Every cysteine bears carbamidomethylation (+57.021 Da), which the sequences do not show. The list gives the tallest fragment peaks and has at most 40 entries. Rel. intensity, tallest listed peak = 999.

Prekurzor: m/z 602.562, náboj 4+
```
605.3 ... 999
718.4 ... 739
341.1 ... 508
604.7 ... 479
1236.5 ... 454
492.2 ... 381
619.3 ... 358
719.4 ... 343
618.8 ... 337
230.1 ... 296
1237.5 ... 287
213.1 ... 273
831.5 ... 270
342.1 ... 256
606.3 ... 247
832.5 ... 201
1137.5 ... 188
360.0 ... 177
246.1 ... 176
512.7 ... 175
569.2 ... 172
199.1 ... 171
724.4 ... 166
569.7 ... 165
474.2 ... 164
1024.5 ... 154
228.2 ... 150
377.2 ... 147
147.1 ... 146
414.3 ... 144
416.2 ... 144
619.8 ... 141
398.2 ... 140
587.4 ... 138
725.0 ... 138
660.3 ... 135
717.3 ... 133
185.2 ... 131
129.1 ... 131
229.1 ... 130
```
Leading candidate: AKDYMDKGDLVPDQLILDMVK (very strong, 99%)
Molecular formula: C106H175N25O34S2
Intensity explained: 62%
Source protein: Adenylate kinase (adk, Q110C6)
Location: 50-70
Species: Trichodesmium erythraeum
Order taken from the database: A1-D6, K7-D9, P12-D13
Marked peaks:
147.1	y1 +K
246.1	y2 +V
377.2	y3 +M
492.2	y4 +D
605.3	y5 +L
718.4	y6 +I
831.5	y7 +L
416.2	y7²⁺
724.4	b6
1024.5	b9 +KGD
512.7	b9²⁺
1137.5	b10 +L
569.2	b10²⁺
1236.5	b11 +V
619.3	b11²⁺
725.0	b13²⁺ +PD
129.1	y1-H2O
228.2	y2-H2O
474.2	y4-H2O
587.4	y5-H2O
606.3	y5 iso1
719.4	y6 iso1
1237.5	b11 iso1

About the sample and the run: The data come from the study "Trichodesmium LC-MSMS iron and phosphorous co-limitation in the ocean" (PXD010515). Sample: Trichodesmium erythraeum IMS101. Sample conditions: strain: IMS101. Proteins were cut into peptides with trypsin. Spectra from Orbitrap Fusion. MS2 resolution: low (0.5 m/z tolerance).